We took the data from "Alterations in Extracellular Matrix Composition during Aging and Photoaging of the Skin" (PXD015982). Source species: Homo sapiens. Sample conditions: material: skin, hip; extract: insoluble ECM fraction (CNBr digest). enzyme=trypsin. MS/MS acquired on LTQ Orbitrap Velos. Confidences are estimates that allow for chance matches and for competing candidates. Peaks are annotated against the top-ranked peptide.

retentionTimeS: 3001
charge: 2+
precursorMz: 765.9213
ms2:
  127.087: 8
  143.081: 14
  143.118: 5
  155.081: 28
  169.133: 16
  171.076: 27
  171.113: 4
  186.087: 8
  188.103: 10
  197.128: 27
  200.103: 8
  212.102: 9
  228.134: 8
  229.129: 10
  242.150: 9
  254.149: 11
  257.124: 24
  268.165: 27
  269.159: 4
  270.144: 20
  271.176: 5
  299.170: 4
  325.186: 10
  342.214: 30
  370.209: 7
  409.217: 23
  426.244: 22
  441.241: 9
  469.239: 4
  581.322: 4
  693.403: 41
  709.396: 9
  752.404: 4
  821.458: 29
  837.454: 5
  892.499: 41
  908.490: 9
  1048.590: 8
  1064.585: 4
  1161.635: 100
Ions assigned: {"y4": 426.244, "y7 +PGL": 693.403, "y9 +GA": 821.458, "y10 +A": 892.499, "y12 +GV": 1048.590, "y13 +P(ox)": 1161.635, "y13^2": 581.322, "b3 +GAA": 200.103, "b4 +G": 257.124, "b5 +L": 370.209, "y4-17": 409.217, "a4": 229.129, "a5": 342.214, "int(PG-28)": 127.087, "int(AA)": 143.081, "int(GL-28)": 143.118, "int(PG)": 155.081, "int(P(ox)G)": 171.076, "int(GL)": 171.113, "int(GVA)": 228.134, "int(AGL)": 242.150, "int(PGL)": 268.165, "int(P(ox)GV)": 270.144, "int(VAGA)": 299.170, "int(GLPG)": 325.186, "int(P(ox)GVAGA)": 469.239}
Best match: GAAGLP(ox)GVAGAPGLPGPR [40%]